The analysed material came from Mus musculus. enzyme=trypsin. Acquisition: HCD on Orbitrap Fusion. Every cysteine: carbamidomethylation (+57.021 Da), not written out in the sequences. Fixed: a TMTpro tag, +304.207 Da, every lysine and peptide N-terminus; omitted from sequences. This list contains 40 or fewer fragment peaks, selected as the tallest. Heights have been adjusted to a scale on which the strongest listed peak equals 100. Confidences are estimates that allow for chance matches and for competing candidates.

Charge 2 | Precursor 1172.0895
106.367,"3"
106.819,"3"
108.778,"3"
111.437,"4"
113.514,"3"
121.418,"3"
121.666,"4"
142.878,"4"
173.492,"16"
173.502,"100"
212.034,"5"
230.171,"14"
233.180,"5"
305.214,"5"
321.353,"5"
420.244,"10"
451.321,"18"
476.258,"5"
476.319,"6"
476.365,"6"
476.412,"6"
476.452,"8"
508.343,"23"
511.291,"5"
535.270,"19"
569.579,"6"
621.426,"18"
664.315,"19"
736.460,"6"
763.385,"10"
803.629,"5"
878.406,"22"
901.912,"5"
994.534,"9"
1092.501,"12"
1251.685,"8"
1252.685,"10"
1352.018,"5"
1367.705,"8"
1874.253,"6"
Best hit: DDEVDVDGTVEEDLGK - 99%
Mods: only the fixed ones
Chemical formula: C86[13C]14H161N19[15N]4O40
Precursor error: +0.9 ppm
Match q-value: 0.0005
Source protein: Endoplasmin (Hsp90b1, P08113)
Cleavage: one end was not made by the enzyme
Order not fixed by the main ion series: V6-D7, G8-V10
Fragment annotation: y1 (451.321); y2 (508.343); y3 (621.426); y4 (736.460); y6 (994.534); y9 (1251.685); b1 (420.244); b2 (535.270); b3 (664.315); b4 (763.385); b5 (878.406); b7 (1092.501); cleaved tag (305.214); y9 iso1 (1252.685)